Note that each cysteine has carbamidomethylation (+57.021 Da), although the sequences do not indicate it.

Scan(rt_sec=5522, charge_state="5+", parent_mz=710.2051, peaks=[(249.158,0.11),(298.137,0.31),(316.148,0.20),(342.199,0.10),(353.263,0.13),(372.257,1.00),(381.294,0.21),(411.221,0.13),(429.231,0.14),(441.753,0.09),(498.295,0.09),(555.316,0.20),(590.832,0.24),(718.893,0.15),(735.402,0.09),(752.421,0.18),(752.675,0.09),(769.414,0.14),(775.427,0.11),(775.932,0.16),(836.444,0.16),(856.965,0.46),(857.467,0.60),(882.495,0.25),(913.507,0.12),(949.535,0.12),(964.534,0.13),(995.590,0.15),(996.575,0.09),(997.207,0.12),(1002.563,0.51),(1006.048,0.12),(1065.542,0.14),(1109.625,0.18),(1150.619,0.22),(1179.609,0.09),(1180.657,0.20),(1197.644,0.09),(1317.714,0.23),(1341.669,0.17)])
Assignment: LLDSLPSDTRLVLLNAIYLSAKWKTTFDPKK - high
PTMs: none
Theoretical neutral mass: 3545.9861 Da
Error: +0.8 ppm
Explained intensity: 59%
Bond coverage: 13 of 30
Source protein: Plasma protease C1 inhibitor (SERPING1, P05155)
Protein positions: 277-307
Organism: Homo sapiens
Observed mass: 3545.989 Da
Matched peaks: 298.137 is int LDS-H2O, 316.148 is int LDS, 342.199 is b(3)+, 372.257 is y(3)+, 411.221 is b(4)-H2O+, 429.231 is b(4)+, 718.893 is y(12)++, 735.402 is y(6)+, 775.427 is y(13)++, 775.932 is y(13)++ isotope, 836.444 is y(7)+, 856.965 is y(14)++, 857.467 is y(14)++ isotope, 913.507 is y(15)++, 964.534 is y(8)+, 1002.563 is y(26)+++, 1006.048 is y(17)++, 1150.619 is y(9)+

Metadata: This sample is of Homo sapiens origin. Sample details: material: urine; method: MStern blot, Q Exactive, 75 min gradient, DDA. The peptides come from proteins digested with trypsin. MS/MS fragmentation: HCD.